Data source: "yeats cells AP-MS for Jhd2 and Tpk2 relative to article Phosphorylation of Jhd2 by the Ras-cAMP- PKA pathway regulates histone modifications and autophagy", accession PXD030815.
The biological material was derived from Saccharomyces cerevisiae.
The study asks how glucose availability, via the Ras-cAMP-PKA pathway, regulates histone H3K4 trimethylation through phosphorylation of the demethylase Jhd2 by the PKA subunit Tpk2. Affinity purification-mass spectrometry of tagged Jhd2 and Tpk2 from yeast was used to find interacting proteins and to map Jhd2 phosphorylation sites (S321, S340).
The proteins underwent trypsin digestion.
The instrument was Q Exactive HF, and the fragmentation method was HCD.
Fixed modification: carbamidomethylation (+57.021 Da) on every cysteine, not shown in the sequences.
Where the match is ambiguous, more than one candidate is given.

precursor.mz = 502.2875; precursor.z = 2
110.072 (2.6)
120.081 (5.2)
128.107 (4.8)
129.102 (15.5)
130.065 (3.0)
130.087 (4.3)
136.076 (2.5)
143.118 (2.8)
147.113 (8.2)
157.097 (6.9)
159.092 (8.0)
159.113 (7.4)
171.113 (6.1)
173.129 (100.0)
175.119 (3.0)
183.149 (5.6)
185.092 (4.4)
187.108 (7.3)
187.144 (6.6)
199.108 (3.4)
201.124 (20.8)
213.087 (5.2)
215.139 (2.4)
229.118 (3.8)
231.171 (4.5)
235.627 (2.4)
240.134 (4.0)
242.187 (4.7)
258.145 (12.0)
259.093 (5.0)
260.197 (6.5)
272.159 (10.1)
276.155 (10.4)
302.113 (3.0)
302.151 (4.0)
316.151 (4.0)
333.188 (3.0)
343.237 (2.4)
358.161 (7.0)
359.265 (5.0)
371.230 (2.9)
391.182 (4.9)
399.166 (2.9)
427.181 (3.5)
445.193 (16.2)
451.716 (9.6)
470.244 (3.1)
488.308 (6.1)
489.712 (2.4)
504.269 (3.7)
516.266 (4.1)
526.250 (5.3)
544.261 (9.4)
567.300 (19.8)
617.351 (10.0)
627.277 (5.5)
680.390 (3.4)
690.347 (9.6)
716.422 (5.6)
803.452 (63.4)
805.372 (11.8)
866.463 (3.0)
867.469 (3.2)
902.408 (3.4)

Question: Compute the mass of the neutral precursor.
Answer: The m/z less the proton mass (1.00728), all multiplied by 2, is 1002.560 Da.

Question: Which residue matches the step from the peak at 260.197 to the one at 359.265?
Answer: Observed 99.068, residue mass 99.068, matched to valine (V).

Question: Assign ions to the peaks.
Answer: 147.11 y1+ +K; 260.20 y2+ +L; 359.27 y3+ +V; 488.31 y4+ +E; 617.35 y5+ +E; 716.42 y6+ +V; 803.45 y7+ +S; 201.12 b2+ +TV; 516.27 b5+ +SVE; 129.10 y1-H2O+; 130.09 y1-NH3+; 242.19 y2-H2O+; 173.13 a2+; 159.11 VS-CO internal; 187.11 VS internal; 229.12 VE internal; 259.09 EE internal; 316.15 SVE internal; 358.16 VEE internal; 445.19 SVEE internal

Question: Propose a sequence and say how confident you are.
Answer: TVSVEEVLK - 99%